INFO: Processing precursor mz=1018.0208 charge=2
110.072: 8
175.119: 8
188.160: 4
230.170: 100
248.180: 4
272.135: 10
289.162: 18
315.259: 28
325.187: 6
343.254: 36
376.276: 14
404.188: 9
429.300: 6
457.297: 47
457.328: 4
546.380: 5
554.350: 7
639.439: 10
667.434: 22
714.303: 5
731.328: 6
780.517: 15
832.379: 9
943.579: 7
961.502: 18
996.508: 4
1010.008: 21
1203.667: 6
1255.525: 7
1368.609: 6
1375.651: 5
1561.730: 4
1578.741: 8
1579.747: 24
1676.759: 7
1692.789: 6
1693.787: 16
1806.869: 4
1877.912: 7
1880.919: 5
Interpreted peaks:
y2 +RN: 289.162
y3 +D: 404.188
y6 +PTE: 731.328
y7 +T: 832.379
y10 +YME: 1255.525
y11 +I: 1368.609
y13 +PI: 1578.741
y14 +N: 1692.789
b1 +[+229.1629]-I: 343.254
b2 +N: 457.297
b3 +P: 554.350
b4 +I: 667.434
b5 +I: 780.517
b6 +Y: 943.579
b8 +ME: 1203.667
y2-17: 272.135
y6-17: 714.303
y13-17: 1561.730
a1: 315.259
a2: 429.300
a4: 639.439
int(NPI): 325.187
whole tag: 230.170
Top candidate: [+229.1629]-INPIIYMETPTEDRN
Confidence: 99%
Formula: C86[13C]4H144N21[15N]O29S | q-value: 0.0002 | Neutral mass: 2034.027 Da | Order not fixed by the main ion series: M7-E8, P10-E12, R14-N15

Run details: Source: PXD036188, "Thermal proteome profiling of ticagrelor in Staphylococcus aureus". The sample analysed here came from Staphylococcus aureus. Experimental condition: tmt mix: ticagrelor doses and temperatures (2D thermal proteome profiling). Protease used: trypsin. Tandem mass spectra were obtained on Q Exactive.